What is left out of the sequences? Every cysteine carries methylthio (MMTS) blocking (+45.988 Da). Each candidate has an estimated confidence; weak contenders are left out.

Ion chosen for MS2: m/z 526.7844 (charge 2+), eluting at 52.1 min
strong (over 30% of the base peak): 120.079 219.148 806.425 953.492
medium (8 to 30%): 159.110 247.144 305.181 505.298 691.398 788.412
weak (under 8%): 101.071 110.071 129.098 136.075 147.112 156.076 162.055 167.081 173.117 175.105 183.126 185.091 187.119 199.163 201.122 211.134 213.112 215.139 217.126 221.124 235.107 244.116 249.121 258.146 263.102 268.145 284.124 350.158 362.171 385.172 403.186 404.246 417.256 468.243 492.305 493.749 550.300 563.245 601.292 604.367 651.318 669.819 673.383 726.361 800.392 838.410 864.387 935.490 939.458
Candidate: VFDSVSIGTK
Estimated probability: 99%
Next best: nothing close
Calculated mass: 1051.5550 Da; Bond coverage: 7 of 9; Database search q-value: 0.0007; Neutral mass: 1051.554 Da; Residues whose order the peaks leave open: S6-I7, G8-T9
Peaks accounted for: 120.079 [immonium F]; 147.112 [y1]; 201.122 [internal SI]; 219.148 [a2]; 235.107 [internal FD-CO]; 247.144 [b2]; 258.146 [internal SIG]; 263.102 [internal FD]; 305.181 [y3]; 362.171 [b3]; 468.243 [y9-H2O(2+)]; 505.298 [y5]; 604.367 [y6]; 673.383 [y7-H2O]; 691.398 [y7]; 788.412 [y8-H2O]; 806.425 [y8]; 935.490 [y9-H2O]; 953.492 [y9]

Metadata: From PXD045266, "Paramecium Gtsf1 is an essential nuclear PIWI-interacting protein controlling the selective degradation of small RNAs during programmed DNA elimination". Material from Paramecium triaurelia was analysed. Sample conditions: strain: 51; material: whole cells; time: about 1.5 h before onset of autogamy; extract: anti-FLAG immunoprecipitation. Digestion enzyme: trypsin. Instrument = LTQ Orbitrap Elite.